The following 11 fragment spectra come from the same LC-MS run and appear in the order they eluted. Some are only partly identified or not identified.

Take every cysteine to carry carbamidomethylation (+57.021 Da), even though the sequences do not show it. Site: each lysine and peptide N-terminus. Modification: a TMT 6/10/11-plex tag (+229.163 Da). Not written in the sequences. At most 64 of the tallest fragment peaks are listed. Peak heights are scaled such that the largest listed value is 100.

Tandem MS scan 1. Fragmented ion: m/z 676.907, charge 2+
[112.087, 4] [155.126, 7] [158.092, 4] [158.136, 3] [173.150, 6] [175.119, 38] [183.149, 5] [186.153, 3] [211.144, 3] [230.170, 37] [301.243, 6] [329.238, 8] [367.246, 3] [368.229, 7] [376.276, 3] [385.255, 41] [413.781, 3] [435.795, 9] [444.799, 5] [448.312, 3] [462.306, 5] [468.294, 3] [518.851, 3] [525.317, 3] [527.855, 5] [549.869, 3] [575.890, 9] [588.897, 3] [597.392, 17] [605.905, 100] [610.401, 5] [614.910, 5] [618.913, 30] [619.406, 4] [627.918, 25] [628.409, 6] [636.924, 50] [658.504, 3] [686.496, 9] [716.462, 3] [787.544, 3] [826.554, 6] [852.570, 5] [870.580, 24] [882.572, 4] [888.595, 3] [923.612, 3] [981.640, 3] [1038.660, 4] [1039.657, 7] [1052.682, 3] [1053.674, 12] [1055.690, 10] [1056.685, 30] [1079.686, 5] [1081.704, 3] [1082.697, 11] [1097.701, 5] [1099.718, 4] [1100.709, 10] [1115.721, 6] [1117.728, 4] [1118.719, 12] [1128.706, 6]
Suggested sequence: VKTT(+79.97)PLR, 99%
Modified residues: phosphorylation on T4
Cleavages seen: 5 of 6
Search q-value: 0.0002
What each peak is:
112.087	imm R-NH3
158.092	y1-NH3+
175.119	y1+
230.170	tag ion
301.243	a1+
329.238	b1+
367.246	y3-H2O+
368.229	y3-NH3+
385.255	y3+
435.795	b4-H3PO4++
468.294	y4-H3PO4+
627.918	p-H3PO4++
658.504	a2+
686.496	b2+
787.544	b3+
870.580	b4-H3PO4+

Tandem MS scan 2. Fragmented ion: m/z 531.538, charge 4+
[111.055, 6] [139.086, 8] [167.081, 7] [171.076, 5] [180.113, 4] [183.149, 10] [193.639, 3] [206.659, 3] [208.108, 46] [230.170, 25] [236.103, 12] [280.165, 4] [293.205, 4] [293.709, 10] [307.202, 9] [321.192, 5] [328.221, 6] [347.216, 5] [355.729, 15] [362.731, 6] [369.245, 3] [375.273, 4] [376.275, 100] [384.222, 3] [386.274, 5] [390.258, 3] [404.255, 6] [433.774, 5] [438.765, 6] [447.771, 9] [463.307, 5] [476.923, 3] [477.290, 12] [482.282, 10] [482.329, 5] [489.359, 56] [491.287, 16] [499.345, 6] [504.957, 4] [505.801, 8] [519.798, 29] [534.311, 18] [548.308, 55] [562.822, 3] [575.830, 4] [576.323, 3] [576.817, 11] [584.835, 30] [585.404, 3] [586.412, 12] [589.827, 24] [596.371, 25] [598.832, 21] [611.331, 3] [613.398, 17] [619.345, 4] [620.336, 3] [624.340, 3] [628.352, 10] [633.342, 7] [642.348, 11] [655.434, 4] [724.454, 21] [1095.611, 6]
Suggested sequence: RINPPSSGGTSSS(+79.97)PIK, 90%
Modified residues: phosphorylation on S13
Cleavages seen: 13 of 15
What each peak is:
193.639	b1++
230.170	tag ion
293.709	y3++
307.202	b3++
328.221	y4-H3PO4++
347.216	b4-NH3++
355.729	b4++
376.275	y1+
386.274	b1+
404.255	b5++
438.765	b6-H2O++
447.771	b6++
482.282	b7-H2O++
482.329	b2-NH3+
489.359	y2+
491.287	b7++
519.798	b8++
548.308	b9++
585.404	a3+
586.412	y3+
589.827	b10-H2O++
596.371	b3-NH3+
598.832	b10++
613.398	b3+
633.342	b11-H2O++
642.348	b11++
655.434	y4-H3PO4+
1095.611	b9+

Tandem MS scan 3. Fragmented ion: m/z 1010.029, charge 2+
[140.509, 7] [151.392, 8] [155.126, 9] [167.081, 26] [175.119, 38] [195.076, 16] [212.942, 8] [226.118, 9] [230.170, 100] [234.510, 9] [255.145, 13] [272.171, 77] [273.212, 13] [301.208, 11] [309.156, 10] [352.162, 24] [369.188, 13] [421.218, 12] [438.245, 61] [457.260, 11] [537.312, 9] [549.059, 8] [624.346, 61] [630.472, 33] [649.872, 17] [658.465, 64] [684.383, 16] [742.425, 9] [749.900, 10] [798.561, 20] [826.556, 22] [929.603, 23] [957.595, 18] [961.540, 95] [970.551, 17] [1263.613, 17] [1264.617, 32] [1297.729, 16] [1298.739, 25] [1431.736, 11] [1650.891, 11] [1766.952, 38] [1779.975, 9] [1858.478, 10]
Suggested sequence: AKPAMPQDSVPS(+79.97)PR, 99%
Modified residues: phosphorylation on S12
Cleavages seen: 8 of 13
What each peak is:
175.119	y1+
226.118	internal PQ
230.170	tag ion
255.145	y2-NH3+
272.171	y2+
273.212	a1+
301.208	b1+
438.245	y4-H3PO4+
537.312	y5-H3PO4+
624.346	y6-H3PO4+
630.472	a2+
658.465	b2+
742.425	b10++
798.561	a4+
826.556	b4+
929.603	a5+
957.595	b5+
1263.613	y12-H3PO4+
1297.729	b8+

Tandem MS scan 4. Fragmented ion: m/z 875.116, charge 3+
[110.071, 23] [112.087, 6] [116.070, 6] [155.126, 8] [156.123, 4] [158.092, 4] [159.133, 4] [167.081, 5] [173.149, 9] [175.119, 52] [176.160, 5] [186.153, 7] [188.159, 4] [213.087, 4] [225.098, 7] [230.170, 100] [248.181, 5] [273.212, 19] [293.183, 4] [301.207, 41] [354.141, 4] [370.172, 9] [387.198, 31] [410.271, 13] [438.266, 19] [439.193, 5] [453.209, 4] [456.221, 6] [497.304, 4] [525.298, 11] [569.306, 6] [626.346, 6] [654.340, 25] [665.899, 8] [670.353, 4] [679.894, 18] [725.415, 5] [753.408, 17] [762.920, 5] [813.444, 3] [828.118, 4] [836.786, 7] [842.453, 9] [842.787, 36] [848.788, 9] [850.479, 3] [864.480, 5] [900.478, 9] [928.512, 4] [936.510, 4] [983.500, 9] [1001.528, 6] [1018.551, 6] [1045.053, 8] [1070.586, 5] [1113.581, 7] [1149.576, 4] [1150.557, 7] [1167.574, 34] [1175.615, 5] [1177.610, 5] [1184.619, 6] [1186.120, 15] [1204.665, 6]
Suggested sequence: AHSEVFTKPSGQQTLS(+79.97)PDR, 99%
Modified residues: phosphorylation on S16
Cleavages seen: 12 of 18
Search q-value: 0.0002
What each peak is:
110.071	imm H
112.087	imm R-NH3
158.092	y1-NH3+
175.119	y1+
213.087	internal PD
225.098	internal HS
230.170	tag ion
273.212	a1+
301.207	b1+
354.141	internal HSE
370.172	y3-NH3+
387.198	y3+
410.271	a2+
438.266	b2+
453.209	internal HSEV
456.221	y4-H3PO4+
497.304	a3+
525.298	b3+
569.306	y5-H3PO4+
626.346	a4+
654.340	b4+
670.353	y6-H3PO4+
679.894	b8++
725.415	a5+
753.408	b5+
813.444	y13-H3PO4++
842.453	p-H3PO4+++
864.480	b12++
900.478	b6+
928.512	b13++
936.510	y15-H3PO4++
1001.528	b7+
1167.574	y11-H3PO4+

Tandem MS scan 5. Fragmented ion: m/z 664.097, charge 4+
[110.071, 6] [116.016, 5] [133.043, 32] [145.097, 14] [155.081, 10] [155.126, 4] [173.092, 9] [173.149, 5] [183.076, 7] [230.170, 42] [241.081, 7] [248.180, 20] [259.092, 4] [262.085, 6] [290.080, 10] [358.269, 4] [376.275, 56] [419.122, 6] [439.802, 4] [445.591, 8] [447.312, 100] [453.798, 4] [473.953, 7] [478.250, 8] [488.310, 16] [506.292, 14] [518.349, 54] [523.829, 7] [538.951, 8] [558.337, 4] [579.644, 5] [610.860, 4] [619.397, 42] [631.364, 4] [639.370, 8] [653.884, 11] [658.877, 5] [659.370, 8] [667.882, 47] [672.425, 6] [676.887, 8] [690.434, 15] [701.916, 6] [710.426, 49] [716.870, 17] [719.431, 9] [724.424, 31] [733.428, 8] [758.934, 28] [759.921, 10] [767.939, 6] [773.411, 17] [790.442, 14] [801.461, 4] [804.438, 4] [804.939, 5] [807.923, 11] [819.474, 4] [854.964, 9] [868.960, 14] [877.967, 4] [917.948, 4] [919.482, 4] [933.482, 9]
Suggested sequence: RKYS(+79.97)ASSGGLCEEATAAK, 98%
Modified residues: phosphorylation on S4
Cleavages seen: 9 of 17
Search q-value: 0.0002
What each peak is:
133.043	imm C(cam)
145.097	internal AT-CO
155.081	internal AT-H2O
173.092	internal AT
230.170	tag ion
241.081	internal EE-H2O
259.092	internal EE
262.085	internal CE-CO
290.080	internal CE
376.275	y1+
419.122	internal CEE
447.312	y2+
453.798	b3++
478.250	b9+++
488.310	b4-H3PO4++
518.349	y3+
523.829	b5-H3PO4++
610.860	b7-H3PO4++
619.397	y4+
639.370	b8-H3PO4++
667.882	b9-H3PO4++
672.425	y5-H2O+
690.434	y5+
716.870	b9++
724.424	b10-H3PO4++
773.411	b10++
801.461	y6-H2O+
804.438	b11-H3PO4++
804.939	b11-H3PO4++ iso1
819.474	y6+
868.960	b12-H3PO4++
917.948	b12++
933.482	b13-H3PO4++

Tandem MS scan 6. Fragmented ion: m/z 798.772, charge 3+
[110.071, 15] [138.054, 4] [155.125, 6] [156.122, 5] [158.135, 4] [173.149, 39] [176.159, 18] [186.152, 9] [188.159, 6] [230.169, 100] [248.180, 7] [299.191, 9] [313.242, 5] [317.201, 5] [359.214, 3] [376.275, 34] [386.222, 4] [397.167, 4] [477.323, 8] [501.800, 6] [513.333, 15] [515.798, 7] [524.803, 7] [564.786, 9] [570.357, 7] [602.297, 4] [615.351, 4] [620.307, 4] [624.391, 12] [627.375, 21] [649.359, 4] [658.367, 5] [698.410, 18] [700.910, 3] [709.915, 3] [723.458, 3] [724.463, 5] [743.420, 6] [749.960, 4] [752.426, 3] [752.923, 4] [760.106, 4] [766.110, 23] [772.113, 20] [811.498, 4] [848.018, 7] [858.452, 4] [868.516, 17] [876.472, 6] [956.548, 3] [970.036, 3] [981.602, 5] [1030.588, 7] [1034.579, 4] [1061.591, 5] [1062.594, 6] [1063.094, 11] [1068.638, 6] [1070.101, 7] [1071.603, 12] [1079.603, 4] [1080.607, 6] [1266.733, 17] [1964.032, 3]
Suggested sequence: S(+79.97)SSEAKPTSLGLAGGHK, 60% or SS(+79.97)SEAKPTSLGLAGGHK, 25% or SSS(+79.97)EAKPTSLGLAGGHK, 15%
Localization is not certain.
What each peak is for the leading candidate:
110.071	imm H
230.169	tag ion
376.275	y1+
386.222	b2-H3PO4+
397.167	b1+
513.333	y2+
515.798	b6-H3PO4++
564.786	b6++
570.357	y3+
602.297	b4-H3PO4+
627.375	y4+
658.367	b9-H3PO4++
698.410	y5+
743.420	b11-H3PO4++
766.110	p-H3PO4+++
811.498	y6+
848.018	y13++
868.516	y7+
981.602	y8+
1030.588	b6-H3PO4+
1068.638	y9+
1266.733	y11+

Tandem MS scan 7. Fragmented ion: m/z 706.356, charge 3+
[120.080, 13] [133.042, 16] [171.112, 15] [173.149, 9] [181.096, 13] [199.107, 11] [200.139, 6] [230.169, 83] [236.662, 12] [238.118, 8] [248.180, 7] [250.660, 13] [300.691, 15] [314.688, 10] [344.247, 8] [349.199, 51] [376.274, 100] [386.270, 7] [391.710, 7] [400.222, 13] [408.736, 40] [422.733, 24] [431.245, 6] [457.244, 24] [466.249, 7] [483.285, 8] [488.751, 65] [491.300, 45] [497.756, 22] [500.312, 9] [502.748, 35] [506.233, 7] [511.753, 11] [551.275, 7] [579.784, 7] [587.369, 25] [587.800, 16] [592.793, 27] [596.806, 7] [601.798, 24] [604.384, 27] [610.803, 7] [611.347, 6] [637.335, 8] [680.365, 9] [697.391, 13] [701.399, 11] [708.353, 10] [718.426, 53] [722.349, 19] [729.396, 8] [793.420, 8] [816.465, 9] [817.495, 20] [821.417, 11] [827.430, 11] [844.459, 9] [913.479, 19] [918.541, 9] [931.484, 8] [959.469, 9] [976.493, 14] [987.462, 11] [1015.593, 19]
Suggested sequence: RNQS(+79.97)FCPTVNLDK, 99%
Modified residues: phosphorylation on S4
Cleavages seen: 10 of 12
What each peak is:
120.080	imm F
133.042	imm C(cam)
171.112	internal PT-CO
181.096	internal PT-H2O
199.107	internal PT
230.169	tag ion
250.660	b2++
314.688	b3++
349.199	b4-H3PO4++
376.274	y1+
386.270	b1+
422.733	b5-H3PO4++
483.285	b2-NH3+
491.300	y2+
500.312	b2+
502.748	b6-H3PO4++
551.275	b7-H3PO4++
601.798	b8-H3PO4++
604.384	y3+
611.347	b3-NH3+
697.391	b4-H3PO4+
701.399	y4-NH3+
708.353	b10-H3PO4++
718.426	y4+
817.495	y5+
844.459	b5-H3PO4+
918.541	y6+
1015.593	y7+

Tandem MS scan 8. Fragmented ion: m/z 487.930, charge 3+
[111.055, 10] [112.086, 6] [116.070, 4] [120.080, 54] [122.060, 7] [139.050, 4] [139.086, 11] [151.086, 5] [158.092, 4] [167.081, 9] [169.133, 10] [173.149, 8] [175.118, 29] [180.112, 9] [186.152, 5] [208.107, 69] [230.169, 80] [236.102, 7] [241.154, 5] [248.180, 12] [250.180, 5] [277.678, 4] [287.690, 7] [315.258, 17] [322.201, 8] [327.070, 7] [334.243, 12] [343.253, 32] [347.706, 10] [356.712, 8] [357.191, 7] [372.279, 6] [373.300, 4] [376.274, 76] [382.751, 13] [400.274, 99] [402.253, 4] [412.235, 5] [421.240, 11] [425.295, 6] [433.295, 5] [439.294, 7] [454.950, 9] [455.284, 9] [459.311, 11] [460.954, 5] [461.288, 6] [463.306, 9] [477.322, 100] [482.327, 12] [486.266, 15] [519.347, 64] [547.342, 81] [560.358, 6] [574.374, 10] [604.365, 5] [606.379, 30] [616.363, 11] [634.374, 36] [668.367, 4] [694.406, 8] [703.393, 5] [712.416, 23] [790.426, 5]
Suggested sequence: LGFSSS(+79.97)PTK, 95%
Modified residues: phosphorylation on S6
Cleavages seen: 7 of 8
What each peak is:
120.080	imm F
230.169	tag ion
287.690	y3++
315.258	a1+
322.201	y4-H3PO4++
343.253	b1+
372.279	a2+
376.274	y1+
400.274	b2+
459.311	y2-H2O+
477.322	y2+
519.347	a3+
547.342	b3+
574.374	y3+
606.379	a4+
616.363	b4-H2O+
634.374	b4+
703.393	b5-H2O+
790.426	b6-H3PO4+

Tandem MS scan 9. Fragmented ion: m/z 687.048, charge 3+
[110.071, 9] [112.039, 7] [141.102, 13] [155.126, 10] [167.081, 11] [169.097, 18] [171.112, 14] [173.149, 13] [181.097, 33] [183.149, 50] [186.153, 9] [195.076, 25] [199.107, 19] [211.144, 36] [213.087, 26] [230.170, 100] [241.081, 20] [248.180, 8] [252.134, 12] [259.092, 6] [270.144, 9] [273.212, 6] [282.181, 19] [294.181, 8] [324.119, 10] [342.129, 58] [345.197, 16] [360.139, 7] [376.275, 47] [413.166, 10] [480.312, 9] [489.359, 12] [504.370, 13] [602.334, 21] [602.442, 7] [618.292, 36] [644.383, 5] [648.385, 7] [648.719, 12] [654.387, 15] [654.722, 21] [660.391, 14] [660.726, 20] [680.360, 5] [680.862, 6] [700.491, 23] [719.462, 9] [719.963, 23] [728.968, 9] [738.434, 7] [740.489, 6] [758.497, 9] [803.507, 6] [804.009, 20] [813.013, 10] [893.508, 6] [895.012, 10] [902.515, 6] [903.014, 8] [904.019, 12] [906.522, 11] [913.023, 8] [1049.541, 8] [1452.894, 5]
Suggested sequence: DTGDLKDSS(+79.97)LLK, 55% or DTGDLKDS(+79.97)SLLK, 45%
Localization is not certain.
What each peak is for the leading candidate:
230.170	tag ion
345.197	b1+
376.275	y1+
489.359	y2+
602.334	b7++
602.442	y3+
618.292	b4+
654.387	p-H3PO4+++
654.722	p-H3PO4+++ iso1
680.360	b9-H3PO4++
680.862	b9-H3PO4++ iso1
758.497	y5-H3PO4+

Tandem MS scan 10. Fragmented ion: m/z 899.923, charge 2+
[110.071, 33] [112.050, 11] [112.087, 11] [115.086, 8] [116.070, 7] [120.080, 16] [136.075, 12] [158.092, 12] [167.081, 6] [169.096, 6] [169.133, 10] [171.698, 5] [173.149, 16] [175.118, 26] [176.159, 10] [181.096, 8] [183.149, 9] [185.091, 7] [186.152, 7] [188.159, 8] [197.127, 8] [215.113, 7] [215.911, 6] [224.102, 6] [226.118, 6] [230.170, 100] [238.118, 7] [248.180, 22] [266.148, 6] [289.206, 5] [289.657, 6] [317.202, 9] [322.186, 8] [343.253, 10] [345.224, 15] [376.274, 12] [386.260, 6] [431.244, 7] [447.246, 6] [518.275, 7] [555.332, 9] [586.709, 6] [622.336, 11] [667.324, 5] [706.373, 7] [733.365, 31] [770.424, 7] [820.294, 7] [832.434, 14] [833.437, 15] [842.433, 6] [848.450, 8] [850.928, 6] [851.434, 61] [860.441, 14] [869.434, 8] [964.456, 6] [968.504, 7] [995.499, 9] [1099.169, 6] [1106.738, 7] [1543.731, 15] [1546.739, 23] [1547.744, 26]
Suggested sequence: SGGSSQVYFMT(+79.97)LGR, 99%
Modified residues: phosphorylation on T11
Cleavages seen: 8 of 13
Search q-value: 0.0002
What each peak is:
112.087	imm R-NH3
120.080	imm F
136.075	imm Y
158.092	y1-NH3+
175.118	y1+
215.113	y2-NH3+
230.170	tag ion
289.206	a1+
317.202	b1+
345.224	y3+
431.244	b3+
518.275	b4+
706.373	y6-H3PO4+
733.365	b6+
832.434	b7+
833.437	b7+ iso1
850.928	p-H3PO4++
869.434	y7-H3PO4+
968.504	y8-H3PO4+
995.499	b8+

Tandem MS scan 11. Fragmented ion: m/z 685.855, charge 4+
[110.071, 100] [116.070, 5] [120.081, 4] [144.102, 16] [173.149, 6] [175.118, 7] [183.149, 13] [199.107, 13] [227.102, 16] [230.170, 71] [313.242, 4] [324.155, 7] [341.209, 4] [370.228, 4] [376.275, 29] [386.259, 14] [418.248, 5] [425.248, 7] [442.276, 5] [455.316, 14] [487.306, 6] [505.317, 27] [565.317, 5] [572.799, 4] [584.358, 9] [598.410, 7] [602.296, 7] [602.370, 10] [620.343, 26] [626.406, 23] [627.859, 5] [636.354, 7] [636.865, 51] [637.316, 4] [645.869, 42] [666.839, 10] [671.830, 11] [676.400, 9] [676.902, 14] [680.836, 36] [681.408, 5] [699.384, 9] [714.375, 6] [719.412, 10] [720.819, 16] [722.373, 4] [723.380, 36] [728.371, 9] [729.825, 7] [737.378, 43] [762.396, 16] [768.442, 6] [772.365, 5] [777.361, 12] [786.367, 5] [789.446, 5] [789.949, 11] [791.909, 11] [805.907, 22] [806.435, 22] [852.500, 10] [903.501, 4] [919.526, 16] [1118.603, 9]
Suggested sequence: STFAGS(+79.97)PERESIHILSVDEK, 98%
Modified residues: phosphorylation on S6
Cleavages seen: 11 of 19
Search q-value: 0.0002
What each peak is:
110.071	imm H
120.081	imm F
199.107	internal PE-CO
227.102	internal PE
230.170	tag ion
376.275	y1+
418.248	b2+
487.306	y2-H2O+
505.317	y2+
565.317	b3+
572.799	b9-H3PO4++
620.343	y3+
636.354	b4+
637.316	b10-H3PO4++
680.836	b11-H3PO4++
719.412	y4+
720.819	b11-H2O++
729.825	b11++
737.378	b12-H3PO4++
762.396	b6-H3PO4+
777.361	b12-H2O++
786.367	b12++
805.907	b13-H3PO4++
806.435	y5+
919.526	y6+

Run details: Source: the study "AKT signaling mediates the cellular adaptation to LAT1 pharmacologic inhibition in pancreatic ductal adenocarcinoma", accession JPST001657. Origin (species): Homo sapiens. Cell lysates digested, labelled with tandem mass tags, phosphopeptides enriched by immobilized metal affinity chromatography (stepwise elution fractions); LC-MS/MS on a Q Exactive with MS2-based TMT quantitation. The digestion used trypsin. The experiment used Q Exactive as its mass spectrometer.